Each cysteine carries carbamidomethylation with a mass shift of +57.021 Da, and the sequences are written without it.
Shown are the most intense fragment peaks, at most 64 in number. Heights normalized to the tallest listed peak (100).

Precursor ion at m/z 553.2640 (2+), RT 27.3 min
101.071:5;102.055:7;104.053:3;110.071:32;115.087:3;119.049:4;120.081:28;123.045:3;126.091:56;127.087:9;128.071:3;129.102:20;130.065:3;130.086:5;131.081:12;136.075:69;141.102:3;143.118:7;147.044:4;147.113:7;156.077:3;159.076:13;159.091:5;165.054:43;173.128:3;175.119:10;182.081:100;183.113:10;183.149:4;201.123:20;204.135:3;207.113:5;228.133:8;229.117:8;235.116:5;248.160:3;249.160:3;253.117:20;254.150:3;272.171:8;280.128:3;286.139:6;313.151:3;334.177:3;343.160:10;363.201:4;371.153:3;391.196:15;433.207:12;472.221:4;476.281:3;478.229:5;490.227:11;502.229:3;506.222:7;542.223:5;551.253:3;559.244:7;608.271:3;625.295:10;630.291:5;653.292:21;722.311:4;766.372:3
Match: FDK(ac)GYISAY [firm]
Formula: C53H72N10O16; Error: +0.6 ppm; Intensity explained: 53%; Backbone bonds with an ion: 6 of 8; Species: Streptomyces coelicolor; Measured neutral mass: 1104.513 Da; Cleavage: one end was not made by the enzyme; Order not shown by the fragments: F1-K3
Peaks accounted for:
| m/z | ion |
|---|---|
| 120.081 | imm F |
| 126.091 | imm K(ac)-17 |
| 136.075 | imm Y |
| 143.118 | imm K(ac) |
| 182.081 | y1 |
| 253.117 | y2 |
| 334.177 | internal GYI |
| 343.160 | internal DK(ac)G |
| 391.196 | internal K(ac)GY |
| 433.207 | b3 |
| 472.221 | b4-18 |
| 490.227 | b4 |
| 506.222 | internal DK(ac)GY |
| 625.295 | a5 |
| 653.292 | b5 |
| 766.372 | b6 |

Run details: The sample derives from Streptomyces coelicolor. Sample conditions: strain: M145; material: mycelium cells; medium: TSB with 50 mM glucose; time: log phase, 2 days. Proteins were digested with trypsin. Which instrument and fragmentation? Q Exactive HF-X and HCD.